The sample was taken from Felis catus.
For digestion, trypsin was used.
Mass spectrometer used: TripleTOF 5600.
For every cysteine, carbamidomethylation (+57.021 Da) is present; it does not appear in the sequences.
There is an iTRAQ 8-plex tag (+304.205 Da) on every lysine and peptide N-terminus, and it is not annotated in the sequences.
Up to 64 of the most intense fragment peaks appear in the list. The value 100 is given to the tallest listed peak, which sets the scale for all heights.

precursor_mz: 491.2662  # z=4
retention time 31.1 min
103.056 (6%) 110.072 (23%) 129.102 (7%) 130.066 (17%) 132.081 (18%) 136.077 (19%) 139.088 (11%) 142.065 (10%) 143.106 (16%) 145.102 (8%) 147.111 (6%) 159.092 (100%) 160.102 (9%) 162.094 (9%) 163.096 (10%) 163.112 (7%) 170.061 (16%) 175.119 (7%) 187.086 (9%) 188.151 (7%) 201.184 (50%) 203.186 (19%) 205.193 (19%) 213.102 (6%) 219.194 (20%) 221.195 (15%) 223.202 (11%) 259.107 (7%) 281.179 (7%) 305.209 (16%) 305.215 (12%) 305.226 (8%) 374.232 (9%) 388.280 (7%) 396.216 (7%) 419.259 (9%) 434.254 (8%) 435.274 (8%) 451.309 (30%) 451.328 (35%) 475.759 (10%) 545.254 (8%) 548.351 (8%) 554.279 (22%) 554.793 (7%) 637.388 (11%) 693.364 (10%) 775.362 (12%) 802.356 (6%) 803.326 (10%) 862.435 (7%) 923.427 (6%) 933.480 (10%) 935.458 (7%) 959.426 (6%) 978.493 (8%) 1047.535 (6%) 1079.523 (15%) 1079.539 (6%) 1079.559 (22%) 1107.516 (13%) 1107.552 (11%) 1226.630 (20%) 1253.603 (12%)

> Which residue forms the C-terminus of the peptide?
Lysine, i.e. K.

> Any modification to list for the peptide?
None to report.

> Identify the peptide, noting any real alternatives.
MQEREEFAWK
Confidence in the match: 0.95
Lower-ranked matches: none in contention

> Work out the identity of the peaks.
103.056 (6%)[unknown] 110.072 (23%)[unknown] 129.102 (7%)[unknown] 130.066 (17%)[unknown] 132.081 (18%)[unknown] 136.077 (19%)[unknown] 139.088 (11%)[unknown] 142.065 (10%)[unknown] 143.106 (16%)[unknown] 145.102 (8%)[unknown] 147.111 (6%)[unknown] 159.092 (100%)[W immonium] 160.102 (9%)[unknown] 162.094 (9%)[unknown] 163.096 (10%)[unknown] 163.112 (7%)[unknown] 170.061 (16%)[unknown] 175.119 (7%)[unknown] 187.086 (9%)[unknown] 188.151 (7%)[unknown] 201.184 (50%)[unknown] 203.186 (19%)[unknown] 205.193 (19%)[unknown] 213.102 (6%)[unknown] 219.194 (20%)[unknown] 221.195 (15%)[unknown] 223.202 (11%)[unknown] 259.107 (7%)[unknown] 281.179 (7%)[unknown] 305.209 (16%)[unknown] 305.215 (12%)[tag ion] 305.226 (8%)[unknown] 374.232 (9%)[unknown] 388.280 (7%)[unknown] 396.216 (7%)[unknown] 419.259 (9%)[unknown] 434.254 (8%)[unknown] 435.274 (8%)[unknown] 451.309 (30%)[y1] 451.328 (35%)[unknown] 475.759 (10%)[unknown] 545.254 (8%)[unknown] 548.351 (8%)[unknown] 554.279 (22%)[b6^2] 554.793 (7%)[unknown] 637.388 (11%)[y2] 693.364 (10%)[b3] 775.362 (12%)[unknown] 802.356 (6%)[unknown] 803.326 (10%)[unknown] 862.435 (7%)[unknown] 923.427 (6%)[unknown] 933.480 (10%)[unknown] 935.458 (7%)[unknown] 959.426 (6%)[unknown] 978.493 (8%)[b5] 1047.535 (6%)[unknown] 1079.523 (15%)[unknown] 1079.539 (6%)[unknown] 1079.559 (22%)[unknown] 1107.516 (13%)[unknown] 1107.552 (11%)[b6] 1226.630 (20%)[unknown] 1253.603 (12%)[unknown]

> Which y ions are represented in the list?
y1 and y2.

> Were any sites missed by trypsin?
Count: 1. Location: after R4.

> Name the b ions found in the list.
b3, b5 and b6.

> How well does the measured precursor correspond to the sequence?
The theoretical value, m/z 491.2645, yields a relative error of +3.4 ppm.